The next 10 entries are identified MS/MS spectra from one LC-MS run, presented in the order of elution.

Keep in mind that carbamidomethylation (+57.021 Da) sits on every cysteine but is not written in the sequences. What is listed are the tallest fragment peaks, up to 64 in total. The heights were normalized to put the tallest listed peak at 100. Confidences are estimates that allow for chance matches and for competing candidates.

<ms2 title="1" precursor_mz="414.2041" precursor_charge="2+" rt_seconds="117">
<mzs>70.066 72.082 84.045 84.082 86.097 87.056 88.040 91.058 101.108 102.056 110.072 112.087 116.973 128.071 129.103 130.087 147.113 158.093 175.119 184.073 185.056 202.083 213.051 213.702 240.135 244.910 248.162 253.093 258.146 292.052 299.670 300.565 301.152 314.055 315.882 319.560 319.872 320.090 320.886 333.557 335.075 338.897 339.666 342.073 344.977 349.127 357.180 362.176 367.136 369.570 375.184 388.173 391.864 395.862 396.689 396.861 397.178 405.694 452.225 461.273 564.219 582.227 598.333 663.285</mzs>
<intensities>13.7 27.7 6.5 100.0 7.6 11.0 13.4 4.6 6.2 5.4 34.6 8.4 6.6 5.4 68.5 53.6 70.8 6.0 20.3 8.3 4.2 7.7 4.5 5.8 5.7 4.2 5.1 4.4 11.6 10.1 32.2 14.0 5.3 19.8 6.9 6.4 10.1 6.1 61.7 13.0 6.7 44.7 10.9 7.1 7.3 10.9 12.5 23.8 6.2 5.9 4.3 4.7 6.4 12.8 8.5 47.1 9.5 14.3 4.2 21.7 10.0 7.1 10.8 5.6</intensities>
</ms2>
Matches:
1) NDHGGTVK (0.99)
What each peak is: y1 at 147.113, y5 at 461.273, y6 at 598.333, y6++ at 299.670, y7++ at 357.180, b3 at 367.136, b6 at 582.227, y1-H2O at 129.103, y1-NH3 at 130.087, b2-NH3 at 213.051, b3-H2O at 349.127, b6-H2O at 564.219, b7-H2O at 663.285, a1 at 87.056, a2 at 202.083, p-NH3++ at 405.694, GTV-H2O internal at 240.135, GTV internal at 258.146, Imm-V at 72.082, Imm-K-NH3 at 84.082, Imm-D at 88.040, Imm-K at 101.108, Imm-H at 110.072

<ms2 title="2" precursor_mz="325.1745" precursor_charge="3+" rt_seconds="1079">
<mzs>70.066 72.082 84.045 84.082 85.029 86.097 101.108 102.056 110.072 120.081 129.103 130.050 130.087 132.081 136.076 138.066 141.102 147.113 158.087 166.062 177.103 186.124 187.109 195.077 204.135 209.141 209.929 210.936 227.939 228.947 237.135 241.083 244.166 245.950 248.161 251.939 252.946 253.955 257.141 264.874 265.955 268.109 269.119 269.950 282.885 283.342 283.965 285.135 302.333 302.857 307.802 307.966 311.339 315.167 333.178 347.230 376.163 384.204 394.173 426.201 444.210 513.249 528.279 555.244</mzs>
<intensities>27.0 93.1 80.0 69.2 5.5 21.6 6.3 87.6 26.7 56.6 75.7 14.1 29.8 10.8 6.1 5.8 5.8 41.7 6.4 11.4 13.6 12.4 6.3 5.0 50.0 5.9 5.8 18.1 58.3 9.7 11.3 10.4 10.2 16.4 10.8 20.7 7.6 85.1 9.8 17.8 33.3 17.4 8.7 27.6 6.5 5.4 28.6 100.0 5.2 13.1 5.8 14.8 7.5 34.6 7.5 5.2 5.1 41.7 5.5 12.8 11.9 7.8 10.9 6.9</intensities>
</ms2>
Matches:
1) KADAAANQGK (0.90)
What each peak is: y1 at 147.113, y2 at 204.135, b3 at 315.167, b3++ at 158.087, b6 at 528.279, y1-H2O at 129.103, y1-NH3 at 130.087, y2-H2O at 186.124, y2-NH3 at 187.109, a1 at 101.108, Imm-Q-NH3 at 84.045, Imm-K-NH3 at 84.082

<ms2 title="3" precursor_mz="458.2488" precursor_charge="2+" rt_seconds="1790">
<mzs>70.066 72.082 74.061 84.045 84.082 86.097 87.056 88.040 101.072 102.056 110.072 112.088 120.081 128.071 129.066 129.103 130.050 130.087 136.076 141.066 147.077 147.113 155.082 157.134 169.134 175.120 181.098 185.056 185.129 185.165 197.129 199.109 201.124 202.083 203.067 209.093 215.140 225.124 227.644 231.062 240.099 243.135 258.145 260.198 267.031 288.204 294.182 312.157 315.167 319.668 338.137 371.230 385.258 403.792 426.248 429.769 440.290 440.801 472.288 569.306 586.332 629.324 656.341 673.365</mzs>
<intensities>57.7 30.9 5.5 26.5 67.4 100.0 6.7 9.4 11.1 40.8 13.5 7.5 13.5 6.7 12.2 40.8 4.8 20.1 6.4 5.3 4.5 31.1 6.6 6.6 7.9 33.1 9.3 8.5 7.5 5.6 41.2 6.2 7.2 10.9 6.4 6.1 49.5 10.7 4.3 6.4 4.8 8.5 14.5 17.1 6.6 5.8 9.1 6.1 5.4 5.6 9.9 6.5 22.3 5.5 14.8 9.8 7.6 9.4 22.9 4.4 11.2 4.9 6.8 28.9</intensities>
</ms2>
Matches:
1) ELSNSPLR (0.99)
What each peak is: y1 at 175.120, y2 at 288.204, y3 at 385.258, y4 at 472.288, y5 at 586.332, y6 at 673.365, b2 at 243.135, y4-H2O++ at 227.644, y5-NH3 at 569.306, y6-NH3 at 656.341, b2-H2O at 225.124, b3-H2O at 312.157, a1 at 102.056, a2 at 215.140, LS internal at 201.124, SN internal at 202.083, LSN internal at 315.167, Imm-P at 70.066, Imm-E-H2O at 84.045, Imm-L/I at 86.097, Imm-N at 87.056, Imm-R-NH3 at 112.088

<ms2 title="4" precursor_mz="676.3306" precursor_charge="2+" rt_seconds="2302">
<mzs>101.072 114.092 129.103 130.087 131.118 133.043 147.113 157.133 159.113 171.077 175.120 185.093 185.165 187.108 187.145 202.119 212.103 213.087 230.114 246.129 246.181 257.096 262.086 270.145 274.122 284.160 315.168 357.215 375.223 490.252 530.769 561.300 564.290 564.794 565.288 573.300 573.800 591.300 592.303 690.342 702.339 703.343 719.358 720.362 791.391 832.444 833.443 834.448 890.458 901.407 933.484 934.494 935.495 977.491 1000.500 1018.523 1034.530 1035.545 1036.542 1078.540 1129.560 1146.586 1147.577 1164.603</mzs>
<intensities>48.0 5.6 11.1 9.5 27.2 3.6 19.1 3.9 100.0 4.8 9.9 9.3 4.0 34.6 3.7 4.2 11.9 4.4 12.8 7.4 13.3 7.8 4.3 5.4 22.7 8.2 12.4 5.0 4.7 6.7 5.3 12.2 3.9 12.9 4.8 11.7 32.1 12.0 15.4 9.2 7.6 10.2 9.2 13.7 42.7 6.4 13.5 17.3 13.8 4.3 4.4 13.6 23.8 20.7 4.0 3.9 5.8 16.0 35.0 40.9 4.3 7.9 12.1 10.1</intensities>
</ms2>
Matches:
1) LCTSVTESEVAR (0.99)
What each peak is: y1 at 175.120, y5 at 561.300, y6 at 690.342, y7 at 791.391, y8 at 890.458, y9 at 977.491, y10 at 1078.540, b2 at 274.122, y10-H2O++ at 530.769, a2 at 246.129, Imm-C(cam) at 133.043
Another precursor seems to contribute: SVQTTLQTDEVK [z=2] - y1 at 147.113, b2 at 187.108, y2 at 246.181, b3 at 315.168, y3 at 375.223, y4 at 490.252, y5 at 591.300, y6 at 719.358, y7 at 832.444, y8 at 933.484

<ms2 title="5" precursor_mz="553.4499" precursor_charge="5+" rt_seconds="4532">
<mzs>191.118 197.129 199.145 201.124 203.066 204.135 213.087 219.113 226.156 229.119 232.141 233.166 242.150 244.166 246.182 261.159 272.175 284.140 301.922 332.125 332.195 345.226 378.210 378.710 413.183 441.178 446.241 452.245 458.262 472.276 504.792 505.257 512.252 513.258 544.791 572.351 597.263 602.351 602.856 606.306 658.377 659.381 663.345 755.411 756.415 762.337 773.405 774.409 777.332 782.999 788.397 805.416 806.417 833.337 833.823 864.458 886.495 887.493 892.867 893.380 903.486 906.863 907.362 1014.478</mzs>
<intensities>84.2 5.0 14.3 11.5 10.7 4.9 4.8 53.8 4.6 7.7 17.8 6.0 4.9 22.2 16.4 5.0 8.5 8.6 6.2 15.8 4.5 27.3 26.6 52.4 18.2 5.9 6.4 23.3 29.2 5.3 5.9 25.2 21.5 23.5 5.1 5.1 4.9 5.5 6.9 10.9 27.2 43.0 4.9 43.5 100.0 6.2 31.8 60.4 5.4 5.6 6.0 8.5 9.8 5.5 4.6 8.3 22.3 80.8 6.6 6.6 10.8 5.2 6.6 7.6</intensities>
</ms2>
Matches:
1) VVAFWM[Oxidation]EHSHDQEHGGFFTCLGR (0.90)
What each peak is: y2 at 232.141, y3 at 345.226, y4 at 505.257, y5 at 606.306, y9 at 1014.478, y13++ at 762.337, y19+++ at 782.999, b2 at 199.145

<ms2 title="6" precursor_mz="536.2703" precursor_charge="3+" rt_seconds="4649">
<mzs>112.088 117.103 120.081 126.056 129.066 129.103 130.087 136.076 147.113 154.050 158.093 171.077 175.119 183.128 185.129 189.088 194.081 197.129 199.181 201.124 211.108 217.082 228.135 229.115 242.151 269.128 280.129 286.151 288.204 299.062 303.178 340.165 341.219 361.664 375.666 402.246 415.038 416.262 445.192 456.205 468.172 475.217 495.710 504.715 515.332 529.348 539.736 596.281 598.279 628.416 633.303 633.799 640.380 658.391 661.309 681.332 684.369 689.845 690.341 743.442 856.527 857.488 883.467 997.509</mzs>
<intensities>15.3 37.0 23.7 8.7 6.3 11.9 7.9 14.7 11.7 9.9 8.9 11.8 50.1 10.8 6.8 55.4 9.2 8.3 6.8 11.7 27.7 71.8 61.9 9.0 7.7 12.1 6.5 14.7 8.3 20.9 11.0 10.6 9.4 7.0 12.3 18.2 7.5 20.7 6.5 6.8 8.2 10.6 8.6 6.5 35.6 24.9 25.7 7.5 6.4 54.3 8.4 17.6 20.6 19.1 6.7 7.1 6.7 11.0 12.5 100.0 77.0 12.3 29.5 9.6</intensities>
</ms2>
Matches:
1) EKGKMDMEEIIQR (0.90)
What each peak is: y1 at 175.119, y2 at 303.178, y3 at 416.262, y4 at 529.348, y5 at 658.391, b8++ at 475.217, b9++ at 539.736, b10++ at 596.281, y1-NH3 at 158.093, y2-NH3 at 286.151, y5-H2O at 640.380, Imm-R-NH3 at 112.088

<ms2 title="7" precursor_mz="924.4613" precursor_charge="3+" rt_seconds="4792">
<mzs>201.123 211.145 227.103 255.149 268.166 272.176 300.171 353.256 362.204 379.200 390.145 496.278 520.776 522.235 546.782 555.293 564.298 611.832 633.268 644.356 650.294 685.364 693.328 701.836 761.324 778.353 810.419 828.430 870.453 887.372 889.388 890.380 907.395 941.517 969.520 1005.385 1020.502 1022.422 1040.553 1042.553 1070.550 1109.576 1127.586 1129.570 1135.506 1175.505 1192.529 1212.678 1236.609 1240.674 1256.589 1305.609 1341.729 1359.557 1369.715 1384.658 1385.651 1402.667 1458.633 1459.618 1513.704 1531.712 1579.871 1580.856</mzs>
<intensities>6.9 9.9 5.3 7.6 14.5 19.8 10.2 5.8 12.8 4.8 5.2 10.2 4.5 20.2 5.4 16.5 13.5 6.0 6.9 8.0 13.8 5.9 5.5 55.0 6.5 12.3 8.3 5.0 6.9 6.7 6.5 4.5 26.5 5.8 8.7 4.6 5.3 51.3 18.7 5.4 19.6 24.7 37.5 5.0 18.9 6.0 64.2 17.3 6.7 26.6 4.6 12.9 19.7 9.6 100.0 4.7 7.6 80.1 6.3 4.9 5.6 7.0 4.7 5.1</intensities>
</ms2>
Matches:
1) WLSTRPEVASIEPLGLDEQQCSQK (0.98)
What each peak is: y3 at 362.204, y4 at 522.235, y5 at 650.294, y6 at 778.353, y7 at 907.395, y8 at 1022.422, y9 at 1135.506, y10 at 1192.529, y11 at 1305.609, y12 at 1402.667, y12++ at 701.836, y13 at 1531.712, y22++ at 1236.609, b2 at 300.171, b5 at 644.356, b7 at 870.453, b8 at 969.520, b9 at 1040.553, b9++ at 520.776, b10 at 1127.586, b10++ at 564.298, b11 at 1240.674, b12 at 1369.715, b12++ at 685.364, y5-NH3 at 633.268, y6-NH3 at 761.324, y7-H2O at 889.388, y10-NH3 at 1175.505, y12-H2O at 1384.658, y12-NH3 at 1385.651, y12-NH3++ at 693.328, y13-H2O at 1513.704, b10-H2O at 1109.576, b10-H2O++ at 555.293, b11-H2O++ at 611.832, a2 at 272.176, a8 at 941.517, a11 at 1212.678, LS internal at 201.123, PL internal at 211.145, PE internal at 227.103, PLG internal at 268.166, PLGLD internal at 496.278

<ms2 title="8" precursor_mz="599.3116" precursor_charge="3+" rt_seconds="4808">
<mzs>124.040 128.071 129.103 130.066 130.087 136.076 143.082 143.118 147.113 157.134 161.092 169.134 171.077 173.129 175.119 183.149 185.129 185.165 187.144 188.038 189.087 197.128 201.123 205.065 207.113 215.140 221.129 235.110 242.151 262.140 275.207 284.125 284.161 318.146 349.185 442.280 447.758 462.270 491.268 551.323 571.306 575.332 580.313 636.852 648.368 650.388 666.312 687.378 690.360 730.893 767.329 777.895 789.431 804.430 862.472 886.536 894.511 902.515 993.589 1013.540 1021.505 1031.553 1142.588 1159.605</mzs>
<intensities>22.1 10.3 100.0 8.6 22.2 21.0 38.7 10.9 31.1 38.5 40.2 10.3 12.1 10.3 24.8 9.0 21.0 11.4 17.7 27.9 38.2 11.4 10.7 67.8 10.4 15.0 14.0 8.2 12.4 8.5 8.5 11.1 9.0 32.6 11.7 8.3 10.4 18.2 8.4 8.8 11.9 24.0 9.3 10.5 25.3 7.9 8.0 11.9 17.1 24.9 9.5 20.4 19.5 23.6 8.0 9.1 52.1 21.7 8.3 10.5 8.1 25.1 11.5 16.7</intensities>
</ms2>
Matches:
1) STFSTLQELVDHYKK (0.99)
What each peak is: y1 at 147.113, y2 at 275.207, y4 at 575.332, y5 at 690.360, y6 at 789.431, y7 at 902.515, y8 at 1031.553, y9 at 1159.605, y9++ at 580.313, y10++ at 636.852, y11++ at 687.378, y12++ at 730.893, y13++ at 804.430, b2 at 189.087, y1-H2O at 129.103, y1-NH3 at 130.087, y8-H2O at 1013.540, y9-NH3 at 1142.588, y9-H2O++ at 571.306, b2-H2O at 171.077, b3-H2O at 318.146, a2 at 161.092, Imm-Y at 136.076

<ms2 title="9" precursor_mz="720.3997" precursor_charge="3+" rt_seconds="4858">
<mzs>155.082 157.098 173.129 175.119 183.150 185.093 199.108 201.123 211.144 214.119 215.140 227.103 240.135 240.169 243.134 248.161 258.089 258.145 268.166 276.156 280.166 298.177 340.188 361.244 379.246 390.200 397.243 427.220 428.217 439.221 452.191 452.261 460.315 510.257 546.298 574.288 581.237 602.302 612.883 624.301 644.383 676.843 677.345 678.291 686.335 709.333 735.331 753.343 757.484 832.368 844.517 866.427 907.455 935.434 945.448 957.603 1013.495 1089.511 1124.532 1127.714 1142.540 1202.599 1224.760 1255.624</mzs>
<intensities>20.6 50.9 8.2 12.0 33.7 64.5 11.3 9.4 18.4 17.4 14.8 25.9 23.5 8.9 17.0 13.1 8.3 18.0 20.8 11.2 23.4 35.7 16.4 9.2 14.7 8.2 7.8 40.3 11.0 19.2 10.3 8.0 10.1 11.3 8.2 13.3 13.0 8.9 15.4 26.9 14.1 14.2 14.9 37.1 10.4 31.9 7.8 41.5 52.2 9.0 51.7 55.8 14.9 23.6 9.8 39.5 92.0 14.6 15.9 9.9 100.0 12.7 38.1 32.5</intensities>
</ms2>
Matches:
1) KEPPPCPEPGILSPSIVLTK (0.99)
What each peak is: y2 at 248.161, y3 at 361.244, y4 at 460.315, y7 at 757.484, y7++ at 379.246, y8 at 844.517, y9 at 957.603, y11 at 1127.714, y12 at 1224.760, y12++ at 612.883, b2 at 258.145, b6 at 709.333, b8 at 935.434, b10 at 1089.511, b11 at 1202.599, b2-H2O at 240.135, PGI internal at 268.166, LSP-H2O internal at 280.166, LSP internal at 298.177, PSIV internal at 397.243, PPCPE internal at 581.237, PPPCPE internal at 678.291

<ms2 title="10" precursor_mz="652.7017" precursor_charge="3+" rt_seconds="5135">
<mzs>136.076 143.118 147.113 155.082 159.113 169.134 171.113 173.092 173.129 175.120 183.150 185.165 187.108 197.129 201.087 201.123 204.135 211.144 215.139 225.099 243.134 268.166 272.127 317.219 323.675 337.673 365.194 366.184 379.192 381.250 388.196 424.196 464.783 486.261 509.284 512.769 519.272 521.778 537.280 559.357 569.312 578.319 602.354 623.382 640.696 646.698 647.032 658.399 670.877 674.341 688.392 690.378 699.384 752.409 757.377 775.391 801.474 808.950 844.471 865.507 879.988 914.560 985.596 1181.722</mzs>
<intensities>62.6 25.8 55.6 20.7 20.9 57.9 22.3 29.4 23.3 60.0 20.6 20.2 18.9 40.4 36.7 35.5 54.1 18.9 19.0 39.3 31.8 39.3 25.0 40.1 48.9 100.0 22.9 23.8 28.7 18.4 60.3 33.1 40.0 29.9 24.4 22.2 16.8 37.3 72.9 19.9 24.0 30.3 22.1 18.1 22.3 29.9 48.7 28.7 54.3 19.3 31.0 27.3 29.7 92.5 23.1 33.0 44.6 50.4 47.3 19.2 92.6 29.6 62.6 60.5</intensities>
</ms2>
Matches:
1) HSAQIHTPVAIIELELGK (0.99)
What each peak is: y1 at 147.113, y2 at 204.135, y3 at 317.219, y3++ at 159.113, y6 at 688.392, y7 at 801.474, y8 at 914.560, y9 at 985.596, y11 at 1181.722, b2 at 225.099, b4 at 424.196, b5 at 537.280, b6 at 674.341, b6++ at 337.673, b7 at 775.391, b7++ at 388.196, b9++ at 486.261, b10++ at 521.778, b11++ at 578.319, b13++ at 699.384, y2-NH3 at 187.108, b5-H2O at 519.272, b7-H2O at 757.377, b7-H2O++ at 379.192, b10-H2O++ at 512.769, b11-H2O++ at 569.312, b13-H2O++ at 690.378, a5 at 509.284, p-H2O+++ at 646.698, p-NH3+++ at 647.032, VA-CO internal at 143.118, PV-CO internal at 169.134, VA internal at 171.113, PV internal at 197.129, IE-CO internal at 215.139, IE internal at 243.134, PVA internal at 268.166, PVAI internal at 381.250, PVAIIE internal at 623.382

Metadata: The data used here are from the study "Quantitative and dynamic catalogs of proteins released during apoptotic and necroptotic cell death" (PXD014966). Taxonomy: Homo sapiens. Urea denaturation and sonication, DTT reduction, iodoacetamide alkylation, LysC/trypsin overnight digestion, C18 StageTip cleanup; label-free LC-MS/MS on Orbitrap instruments. The proteins underwent trypsin digestion. The fragments were produced by HCD.